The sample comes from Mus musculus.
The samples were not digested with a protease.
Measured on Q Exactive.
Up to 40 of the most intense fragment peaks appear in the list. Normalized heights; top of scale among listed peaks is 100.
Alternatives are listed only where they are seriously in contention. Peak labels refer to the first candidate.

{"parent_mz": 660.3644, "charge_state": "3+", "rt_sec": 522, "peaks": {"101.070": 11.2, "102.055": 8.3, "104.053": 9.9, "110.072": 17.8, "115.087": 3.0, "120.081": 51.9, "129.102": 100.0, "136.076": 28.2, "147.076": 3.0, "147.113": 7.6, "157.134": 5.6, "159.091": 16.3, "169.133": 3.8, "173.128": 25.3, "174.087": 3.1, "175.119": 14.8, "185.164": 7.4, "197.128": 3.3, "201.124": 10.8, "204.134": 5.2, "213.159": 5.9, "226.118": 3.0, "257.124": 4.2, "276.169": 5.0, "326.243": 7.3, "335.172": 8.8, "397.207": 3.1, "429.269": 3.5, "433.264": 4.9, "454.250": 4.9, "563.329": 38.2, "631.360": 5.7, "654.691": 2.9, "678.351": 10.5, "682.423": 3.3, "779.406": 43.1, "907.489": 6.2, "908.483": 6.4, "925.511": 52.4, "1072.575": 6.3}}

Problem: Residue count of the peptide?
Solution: It contains 16 residues.

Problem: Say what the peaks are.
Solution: 925.511 (b8), 120.081 (F immonium), 779.406 (y6), 563.329 (y4), 101.070 (Q immonium), 678.351 (y5), 102.055 (E immonium), 185.164 (a2), 908.483 (b8-NH3), 1072.575 (b9), 907.489 (y7), 213.159 (b2), 276.169 (internal-FK), 454.250 (y7++), 682.423 (b6), 147.076 (y1), 654.691 (precursor-NH3+++)

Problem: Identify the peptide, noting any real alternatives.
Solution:
1) LVREIAQDFKTDLRFQ 0.99

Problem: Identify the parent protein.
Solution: Histone H3.3 (H3-3a, P84244), residues 71 to 86 (not unique: other genes encoding it, 8).